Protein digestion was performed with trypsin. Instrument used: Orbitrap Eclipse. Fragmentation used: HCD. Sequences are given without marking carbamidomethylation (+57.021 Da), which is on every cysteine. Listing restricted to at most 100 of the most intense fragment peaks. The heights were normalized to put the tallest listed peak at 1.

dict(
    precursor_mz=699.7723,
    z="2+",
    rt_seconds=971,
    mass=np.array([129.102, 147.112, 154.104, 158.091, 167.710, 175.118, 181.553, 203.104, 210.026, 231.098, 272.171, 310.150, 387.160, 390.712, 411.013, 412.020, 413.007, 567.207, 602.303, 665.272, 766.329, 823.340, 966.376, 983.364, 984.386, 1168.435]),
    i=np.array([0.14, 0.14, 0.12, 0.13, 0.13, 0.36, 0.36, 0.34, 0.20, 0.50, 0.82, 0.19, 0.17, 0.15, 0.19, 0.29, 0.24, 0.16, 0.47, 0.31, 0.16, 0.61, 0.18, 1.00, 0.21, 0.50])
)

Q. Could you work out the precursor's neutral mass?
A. M = (m/z − 1.00728) × 2 = 1397.530 Da.

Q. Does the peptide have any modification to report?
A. No modification to report.

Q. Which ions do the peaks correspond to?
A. y1 (175.118); y5 (665.272); y6 (766.329); y7 (823.340); y8 (983.364); y10 (1168.435); b2 (231.098); y1-17 (158.091); y3-17 (387.160); a2 (203.104)

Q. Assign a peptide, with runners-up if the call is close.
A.
1. TEGQCGTCTNDR	99%

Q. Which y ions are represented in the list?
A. y1, y5, y6, y7, y8 and y10.

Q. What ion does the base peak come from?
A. The signal at m/z 983.364 corresponds to y8, namely the last 8 residues (CGTCTNDR), charge 1+.

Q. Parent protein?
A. Mucin-5AC (MUC5AC, P98088), residues 5059 to 5070.